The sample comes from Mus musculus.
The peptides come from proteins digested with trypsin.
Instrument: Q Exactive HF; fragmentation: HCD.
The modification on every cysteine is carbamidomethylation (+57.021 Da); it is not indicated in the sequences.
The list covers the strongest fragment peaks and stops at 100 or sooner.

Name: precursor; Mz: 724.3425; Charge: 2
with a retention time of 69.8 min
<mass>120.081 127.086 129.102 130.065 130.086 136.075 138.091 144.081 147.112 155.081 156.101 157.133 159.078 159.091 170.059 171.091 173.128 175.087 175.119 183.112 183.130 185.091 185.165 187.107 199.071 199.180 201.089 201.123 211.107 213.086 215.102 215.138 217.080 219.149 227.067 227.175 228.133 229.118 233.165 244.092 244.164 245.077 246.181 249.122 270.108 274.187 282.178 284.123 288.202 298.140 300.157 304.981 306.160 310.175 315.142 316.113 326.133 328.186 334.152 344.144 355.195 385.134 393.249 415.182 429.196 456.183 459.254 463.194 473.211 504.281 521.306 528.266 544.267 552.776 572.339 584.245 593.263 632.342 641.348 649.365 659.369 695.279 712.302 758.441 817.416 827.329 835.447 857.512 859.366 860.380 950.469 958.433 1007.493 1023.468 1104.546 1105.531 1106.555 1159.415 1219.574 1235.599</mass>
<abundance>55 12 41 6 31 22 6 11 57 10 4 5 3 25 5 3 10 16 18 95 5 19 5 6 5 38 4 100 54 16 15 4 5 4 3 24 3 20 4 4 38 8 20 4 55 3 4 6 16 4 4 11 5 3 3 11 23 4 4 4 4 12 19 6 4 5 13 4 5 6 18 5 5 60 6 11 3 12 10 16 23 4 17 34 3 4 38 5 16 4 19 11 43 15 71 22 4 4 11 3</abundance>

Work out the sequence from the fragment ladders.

Converting the precursor at m/z 724.3425 (2+) to neutral mass gives 1446.670 Da.

Reading the y ions from the C-terminus, with water plus a proton (19.018) as the start:
y1 147.112: +128.094 = K
y2 246.181: +99.069 = V
y3 393.249: +147.068 = F
y4 521.306: +128.057 = Q
y5 649.365: +128.059 = Q
y6 835.447: +186.082 = W
y7 950.469: +115.022 = D
y8 1007.493: +57.024 = G
y9 1104.546: +97.053 = P
y10 1219.574: +115.028 = D
Going from the last y ion to the whole peptide (MH+): 228.10 = tentatively D + L/I, or E + V, or M + P, or N + N, order unknown

b series read N-terminus first; origin at a proton (1.007):
b2 229.118: +228.111 = tentatively D + L/I, or E + V, or M + P, order unknown
b3 344.144: +115.026 = D

Together the steps give [228.111 Da]DPGDWQQFVK, with each open stretch written as its mass.

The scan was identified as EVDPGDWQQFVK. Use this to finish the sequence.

EV accounts for the 228.111 gap (calc. 228.111).
The whole peptide comes to 1446.678 Da, against 1446.670 measured.

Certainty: confident, 99%
Ion assignments:
* 147.112 = y1
* 246.181 = y2
* 393.249 = y3
* 521.306 = y4
* 649.365 = y5
* 835.447 = y6
* 950.469 = y7
* 1007.493 = y8
* 1104.546 = y9
* 552.776 = y9^2
* 1219.574 = y10
* 229.118 = b2
* 344.144 = b3
* 129.102 = y1-H2O
* 130.086 = y1-NH3
* 504.281 = y4-NH3
* 632.342 = y5-NH3
* 544.267 = y9-NH3^2
* 211.107 = b2-H2O
* 326.133 = b3-H2O
* 201.123 = a2
* 127.086 = int. PG-CO
* 155.081 = int. PG
* 185.091 = int. DP-CO
* 187.107 = int. VD-CO
* 213.086 = int. DP
* 215.102 = int. VD
* 270.108 = int. DPG
* 315.142 = int. WQ
* 385.134 = int. DPGD
* 584.245 = int. PGDWQ
* 712.302 = int. PGDWQQ
* 120.081 = imm F
* 159.091 = imm W